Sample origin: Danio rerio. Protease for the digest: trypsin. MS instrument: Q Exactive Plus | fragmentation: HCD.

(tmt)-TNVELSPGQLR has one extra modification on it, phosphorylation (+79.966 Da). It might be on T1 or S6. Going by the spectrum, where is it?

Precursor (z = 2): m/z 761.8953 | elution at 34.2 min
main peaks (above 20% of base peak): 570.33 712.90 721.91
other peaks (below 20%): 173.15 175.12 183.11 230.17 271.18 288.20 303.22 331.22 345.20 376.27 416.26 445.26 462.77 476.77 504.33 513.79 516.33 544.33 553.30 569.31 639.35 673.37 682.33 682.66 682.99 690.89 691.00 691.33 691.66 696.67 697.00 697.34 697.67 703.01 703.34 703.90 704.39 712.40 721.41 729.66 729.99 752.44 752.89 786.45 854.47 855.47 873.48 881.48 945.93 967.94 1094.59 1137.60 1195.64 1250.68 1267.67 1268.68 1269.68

The fragment evidence, b1 at 331.22, b2 at 445.26 and b4 at 673.37, agrees with S6 but not with T1. The location is S6: (tmt)-TNVELS(ph)PGQLR.

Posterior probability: 0.99
Annotation:
m/z 175.12: y1
m/z 288.20: y2
m/z 416.26: y3
m/z 570.33: y5
m/z 331.22: b1
m/z 445.26: b2
m/z 544.33: b3
m/z 673.37: b4
m/z 786.45: b5
m/z 271.18: y2-NH3
m/z 553.30: y5-NH3
m/z 639.35: y6-H3PO4
m/z 752.44: y7-H3PO4
m/z 881.48: y8-H3PO4
m/z 1094.59: y10-H3PO4
m/z 855.47: b6-H3PO4
m/z 1137.60: b9-H3PO4
m/z 1250.68: b10-H3PO4
m/z 303.22: a1
m/z 516.33: a3
m/z 712.90: parent-H3PO4++
m/z 752.89: parent-H2O++
m/z 230.17: cleaved tag